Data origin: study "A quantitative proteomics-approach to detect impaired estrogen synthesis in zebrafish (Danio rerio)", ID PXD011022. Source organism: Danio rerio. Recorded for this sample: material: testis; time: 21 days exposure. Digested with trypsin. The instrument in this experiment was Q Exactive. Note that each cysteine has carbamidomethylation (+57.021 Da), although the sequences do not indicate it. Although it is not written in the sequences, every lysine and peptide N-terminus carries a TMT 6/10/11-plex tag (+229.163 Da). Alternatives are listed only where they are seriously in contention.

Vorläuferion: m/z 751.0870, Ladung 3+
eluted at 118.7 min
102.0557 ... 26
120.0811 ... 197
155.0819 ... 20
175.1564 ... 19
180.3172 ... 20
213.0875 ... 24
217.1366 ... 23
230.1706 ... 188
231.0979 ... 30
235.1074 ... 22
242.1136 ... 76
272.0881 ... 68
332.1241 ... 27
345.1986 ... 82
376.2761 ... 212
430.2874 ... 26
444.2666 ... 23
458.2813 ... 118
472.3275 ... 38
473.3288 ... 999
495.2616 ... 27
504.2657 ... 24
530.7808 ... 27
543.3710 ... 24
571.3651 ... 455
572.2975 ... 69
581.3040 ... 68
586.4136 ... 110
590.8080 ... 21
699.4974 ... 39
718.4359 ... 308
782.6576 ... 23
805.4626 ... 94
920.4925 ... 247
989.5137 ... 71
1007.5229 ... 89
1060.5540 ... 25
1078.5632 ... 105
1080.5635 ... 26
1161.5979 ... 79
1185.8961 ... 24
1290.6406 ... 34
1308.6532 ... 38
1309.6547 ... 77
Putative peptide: DLIFSDSATELMLLPK
How sure: 99%
PTMs: only the fixed ones
Monoisotopic mass: 2250.2587 Da
Precursor error: -8.7 ppm
Share of listed intensity explained: 84%
Bond coverage: 13 of 15
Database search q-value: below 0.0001
Measured neutral mass: 2250.239 Da
Stretches of unproven order: T9-E10, L11-M12
Peak labels:
102.0557 → imm. E
120.0811 → imm. F
213.0875 → internal TE-H2O
230.1706 → tag ion
231.0979 → internal TE
235.1074 → internal FS
345.1986 → b1
376.2761 → y1
430.2874 → a2
458.2813 → b2
473.3288 → y2
543.3710 → a3
571.3651 → b3
586.4136 → y3
699.4974 → y4
718.4359 → b4
805.4626 → b5
920.4925 → b6
989.5137 → b7-H2O
1007.5229 → b7
1060.5540 → b8-H2O
1078.5632 → b8
1161.5979 → b9-H2O
1290.6406 → b10-H2O
1308.6532 → b10